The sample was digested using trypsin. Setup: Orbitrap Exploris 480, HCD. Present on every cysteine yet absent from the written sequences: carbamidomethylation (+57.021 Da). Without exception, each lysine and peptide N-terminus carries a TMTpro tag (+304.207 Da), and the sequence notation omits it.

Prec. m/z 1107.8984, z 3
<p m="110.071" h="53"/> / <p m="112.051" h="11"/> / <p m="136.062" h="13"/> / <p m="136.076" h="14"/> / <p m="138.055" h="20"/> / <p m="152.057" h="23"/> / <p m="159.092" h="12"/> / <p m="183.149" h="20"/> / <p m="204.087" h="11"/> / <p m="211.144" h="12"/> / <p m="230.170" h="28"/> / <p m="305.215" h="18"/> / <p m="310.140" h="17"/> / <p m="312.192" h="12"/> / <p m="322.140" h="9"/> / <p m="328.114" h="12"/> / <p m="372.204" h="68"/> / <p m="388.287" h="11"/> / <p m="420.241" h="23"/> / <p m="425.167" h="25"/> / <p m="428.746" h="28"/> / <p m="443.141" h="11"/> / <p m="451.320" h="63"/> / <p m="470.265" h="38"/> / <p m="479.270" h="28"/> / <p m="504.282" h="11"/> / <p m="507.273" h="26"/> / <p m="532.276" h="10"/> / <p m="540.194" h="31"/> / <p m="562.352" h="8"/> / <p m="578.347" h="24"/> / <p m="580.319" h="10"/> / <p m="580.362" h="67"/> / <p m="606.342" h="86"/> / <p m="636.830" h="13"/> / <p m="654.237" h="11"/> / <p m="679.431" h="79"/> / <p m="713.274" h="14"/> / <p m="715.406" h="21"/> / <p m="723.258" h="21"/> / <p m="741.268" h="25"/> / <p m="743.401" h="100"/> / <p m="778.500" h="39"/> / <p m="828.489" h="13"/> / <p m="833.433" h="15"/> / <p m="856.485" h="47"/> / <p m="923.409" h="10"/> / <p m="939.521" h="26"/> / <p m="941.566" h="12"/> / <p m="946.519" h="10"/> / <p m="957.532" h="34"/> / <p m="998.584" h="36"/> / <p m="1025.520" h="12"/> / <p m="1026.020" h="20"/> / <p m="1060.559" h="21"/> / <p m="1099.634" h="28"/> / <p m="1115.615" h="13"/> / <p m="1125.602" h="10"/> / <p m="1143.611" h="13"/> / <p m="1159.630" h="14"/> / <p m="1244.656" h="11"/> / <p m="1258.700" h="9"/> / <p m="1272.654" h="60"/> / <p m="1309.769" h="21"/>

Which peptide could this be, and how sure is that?
#1 DSVHLTWEPPDDDGGSPLTGYVVEK [confident]

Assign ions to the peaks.
451.320 y1; 580.362 y2; 679.431 y3; 778.500 y4; 941.566 y5; 998.584 y6; 1099.634 y7; 1309.769 y9; 1025.520 y17++; 420.241 b1; 507.273 b2; 606.342 b3; 743.401 b4; 372.204 b4++; 856.485 b5; 428.746 b5++; 957.532 b6; 479.270 b6++; 1143.611 b7; 1272.654 b8; 636.830 b8++; 562.352 y2-H2O; 939.521 b6-H2O; 470.265 b6-H2O++; 1125.602 b7-H2O; 578.347 a3; 715.406 a4; 828.489 a5; 1115.615 a7; 1244.656 a8; 183.149 int PL-CO; 211.144 int PL; 310.140 int PPD; 312.192 int PLT; 322.140 int TGY; 328.114 int PDD; 425.167 int PPDD; 443.141 int PDDD; 532.276 int PLTGY; 540.194 int PPDDD; 110.071 imm H; 136.076 imm Y; 159.092 imm W; 305.215 whole tag; 1026.020 y17++ M+1

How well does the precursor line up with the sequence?
The m/z should be 1107.8972 in theory, so the error is +1.1 ppm.

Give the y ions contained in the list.
y1, y2, y3, y4, y5, y6, y7, y9 and y17.

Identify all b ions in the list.
b1, b2, b3, b4, b5, b6, b7 and b8.

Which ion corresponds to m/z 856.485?
It is b5 at m/z 856.485: the first 5 residues (DSVHL), charge 1+.